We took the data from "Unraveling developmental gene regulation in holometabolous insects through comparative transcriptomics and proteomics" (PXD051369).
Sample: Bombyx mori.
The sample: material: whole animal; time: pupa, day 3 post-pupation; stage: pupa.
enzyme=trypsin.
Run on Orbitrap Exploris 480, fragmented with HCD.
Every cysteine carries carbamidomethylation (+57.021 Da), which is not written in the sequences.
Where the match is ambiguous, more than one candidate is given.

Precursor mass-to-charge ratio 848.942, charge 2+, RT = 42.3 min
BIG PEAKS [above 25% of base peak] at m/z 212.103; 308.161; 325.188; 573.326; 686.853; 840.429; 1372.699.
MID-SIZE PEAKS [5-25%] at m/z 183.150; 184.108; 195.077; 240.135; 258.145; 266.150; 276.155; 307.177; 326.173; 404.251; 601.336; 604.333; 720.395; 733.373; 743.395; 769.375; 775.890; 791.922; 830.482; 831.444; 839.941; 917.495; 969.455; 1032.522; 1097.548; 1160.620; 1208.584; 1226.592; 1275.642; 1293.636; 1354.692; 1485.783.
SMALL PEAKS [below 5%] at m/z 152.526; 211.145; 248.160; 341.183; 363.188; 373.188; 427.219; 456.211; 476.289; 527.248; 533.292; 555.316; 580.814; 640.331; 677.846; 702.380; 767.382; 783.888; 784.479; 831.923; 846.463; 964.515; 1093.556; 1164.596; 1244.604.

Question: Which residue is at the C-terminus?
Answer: K, lysine.

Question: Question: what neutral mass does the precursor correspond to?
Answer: 1695.869 Da = 2 × (m/z − 1.00728).

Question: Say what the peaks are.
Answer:
183.15 int. PL-CO
184.11 a2
195.08 b2-NH3
211.15 int. PL
212.10 b2
258.15 y2-H2O
276.16 y2
307.18 b3-H2O
308.16 b3-NH3
325.19 b3
326.17 int. LPD
341.18 int. PDK
404.25 y3
456.21 int. PDKD
527.25 int. PDKDA
533.29 y4
580.81 y10^2
604.33 y5
640.33 int. PDKDAI
677.85 y12-H2O^2
686.85 y12^2
733.37 y6
743.40 y13^2
767.38 b14-NH3^2
775.89 b14^2
791.92 y14^2
839.94 parent-H2O^2
840.43 parent-NH3^2
846.46 y7
917.50 y8
964.52 b9
1032.52 y9
1093.56 b10
1160.62 y10
1164.60 b11
1275.64 y11
1293.64 b12
1354.69 y12-H2O
1372.70 y12
1485.78 y13

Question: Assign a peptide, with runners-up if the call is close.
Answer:
* NPLPDKDAIEAEKEK (almost certain, 99%)

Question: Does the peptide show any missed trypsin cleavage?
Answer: Missed cleavage count: 2; located after K6 and K13.